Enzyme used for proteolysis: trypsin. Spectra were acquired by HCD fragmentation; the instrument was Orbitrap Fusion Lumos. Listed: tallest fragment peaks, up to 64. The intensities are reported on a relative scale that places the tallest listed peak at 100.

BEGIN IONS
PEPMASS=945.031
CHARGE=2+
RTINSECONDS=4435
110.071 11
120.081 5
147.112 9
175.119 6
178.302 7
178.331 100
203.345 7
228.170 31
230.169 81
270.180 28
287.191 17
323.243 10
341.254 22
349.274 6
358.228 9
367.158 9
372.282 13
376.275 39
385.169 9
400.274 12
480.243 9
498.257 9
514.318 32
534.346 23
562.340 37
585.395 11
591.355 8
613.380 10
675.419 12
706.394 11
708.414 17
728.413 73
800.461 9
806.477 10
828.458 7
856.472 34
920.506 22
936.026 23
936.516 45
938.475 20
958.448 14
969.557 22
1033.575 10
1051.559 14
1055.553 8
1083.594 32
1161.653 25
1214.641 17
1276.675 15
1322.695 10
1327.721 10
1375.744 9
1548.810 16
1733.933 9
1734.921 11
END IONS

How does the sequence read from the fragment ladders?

The neutral mass calculated from the precursor m/z 945.031 and charge 2+ is 1888.047 Da.

The y series goes from the C-terminus, and its starting value is water plus a proton (19.018):
y1 376.275: +357.257 = K(+229.16)
y(n) 562.340: +186.065 = a gap (could be W, or A + D, or E + G, in either order)
y(n) 675.419: +113.079 = L/I
y(n) 920.506: +245.087 = a gap (could be M + N, in either order)
y(n) 1161.653: +241.147 = a gap (could be L/I + Q, in either order)
y(n) 1276.675: +115.022 = D
y(n) 1375.744: +99.069 = V
From: last y ion; to: whole peptide (MH+); difference: 513.31 = a gap (could be Q + R, after taking off the terminal +229.16, in either order)

b series, read from the N-terminus, starting from a proton (1.007):
b1 287.191: +286.184 = G with the terminal +229.16
b2 400.274: +113.083 = L/I
b3 514.318: +114.044 = N
b4 613.380: +99.062 = V
b5 728.413: +115.033 = D
b6 856.472: +128.059 = Q
b7 969.557: +113.085 = L/I
b8 1083.594: +114.037 = N
b9 1214.641: +131.047 = M
b10 1327.721: +113.080 = L/I
MH+ minus water minus the last b ion: 543.32 = a gap (could be K(+229.16) + W, in either order)

What the steps support is [TMT6plex]-GLNVDQLNML<gap 186.065>K[TMT6plex]; they leave the rest open. I and L are not distinguished.

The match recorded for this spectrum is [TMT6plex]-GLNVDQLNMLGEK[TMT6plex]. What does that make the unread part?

186.065 Da is GE, whose residues add up to 186.064.
Total: 1888.049 Da calculated, 1888.047 Da from the precursor.

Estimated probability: 0.99
Fragment ions:
230.169: tag ion
728.413: b5
936.516: parent-NH3²⁺
376.275: y1
562.340: y3
856.472: b6
1083.594: b8
514.318: b3
1161.653: y8
936.026: parent-H2O²⁺
969.557: b7
920.506: y6
287.191: b1
1214.641: b9
1276.675: y9
372.282: a2
675.419: y4
400.274: b2
585.395: a4
613.380: b4
1327.721: b10
1375.744: y10